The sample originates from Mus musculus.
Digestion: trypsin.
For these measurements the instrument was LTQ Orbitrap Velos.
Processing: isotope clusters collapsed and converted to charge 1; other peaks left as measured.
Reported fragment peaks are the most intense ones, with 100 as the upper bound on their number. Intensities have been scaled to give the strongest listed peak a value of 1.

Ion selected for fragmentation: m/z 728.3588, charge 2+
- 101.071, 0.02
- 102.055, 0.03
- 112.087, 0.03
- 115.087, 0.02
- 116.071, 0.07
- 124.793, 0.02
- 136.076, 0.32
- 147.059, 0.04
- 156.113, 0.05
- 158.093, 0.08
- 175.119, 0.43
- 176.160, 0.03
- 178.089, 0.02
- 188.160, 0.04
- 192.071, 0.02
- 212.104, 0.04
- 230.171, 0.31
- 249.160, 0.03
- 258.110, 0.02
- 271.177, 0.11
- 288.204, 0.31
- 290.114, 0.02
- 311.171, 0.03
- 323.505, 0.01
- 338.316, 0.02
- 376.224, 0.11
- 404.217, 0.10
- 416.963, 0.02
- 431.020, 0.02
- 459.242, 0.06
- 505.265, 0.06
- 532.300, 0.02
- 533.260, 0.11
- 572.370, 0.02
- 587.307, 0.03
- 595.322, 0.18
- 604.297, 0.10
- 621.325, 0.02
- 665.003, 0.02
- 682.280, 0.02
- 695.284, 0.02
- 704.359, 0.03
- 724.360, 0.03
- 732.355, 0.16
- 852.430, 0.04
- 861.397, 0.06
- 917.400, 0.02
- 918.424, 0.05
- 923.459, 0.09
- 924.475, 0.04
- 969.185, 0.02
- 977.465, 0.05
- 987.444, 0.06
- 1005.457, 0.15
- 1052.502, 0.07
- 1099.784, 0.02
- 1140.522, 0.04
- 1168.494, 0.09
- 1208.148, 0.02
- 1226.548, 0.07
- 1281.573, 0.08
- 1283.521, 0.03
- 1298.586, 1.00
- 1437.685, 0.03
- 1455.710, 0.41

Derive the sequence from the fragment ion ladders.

The precursor appears at m/z 728.3588 with charge 2+; its neutral mass is 1454.703 Da.

Start at 19.018 (water plus a proton) and follow the y series from the C-terminus:
y1 175.119: +156.101 = R
y2 288.204: +113.085 = L/I
y ion 595.322: +307.118 = an unresolved gap
y ion 724.360: +129.038 = E
y ion 852.430: +128.070 = Q
y ion 923.459: +71.029 = A
y ion 1052.502: +129.043 = E
Subtracting the last y ion from MH+: 403.21 = C(+71.04) with the terminal +229.16

b-ion series, N-terminus onward, starting at 1.007 (a proton):
b1 404.217: +403.210 = C(+71.04) with the terminal +229.16
b2 533.260: +129.043 = E
b3 604.297: +71.037 = A
b4 732.355: +128.058 = Q
b5 861.397: +129.042 = E
b6 918.424: +57.027 = G
b7 1005.457: +87.033 = S
What remains between the final b ion and the whole peptide (MH+, less water)? 432.24 = an unresolved gap

Joining the ladders at b 1005.457 and y 288.204: 163.06 = Y

The matching peptide is (tmt)-C(pam)EAQEGSYLR; 1454.703 Da is its calculated mass. Caveat: nothing in these steps tells L from I.

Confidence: 99%
Interpreted peaks: 175.119 is y1, 288.204 is y2, 595.322 is y5, 724.360 is y6, 852.430 is y7, 923.459 is y8, 1052.502 is y9, 404.217 is b1, 533.260 is b2, 604.297 is b3, 732.355 is b4, 861.397 is b5, 918.424 is b6, 1005.457 is b7, 158.093 is y1-NH3, 271.177 is y2-NH3, 987.444 is b7-H2O, 376.224 is a1, 505.265 is a2, 704.359 is a4, 1455.710 is prec, 258.110 is internal-QE, 101.071 is Q immonium, 102.055 is E immonium, 112.087 is R-NH3 immonium, 136.076 is Y immonium, 230.171 is intact tag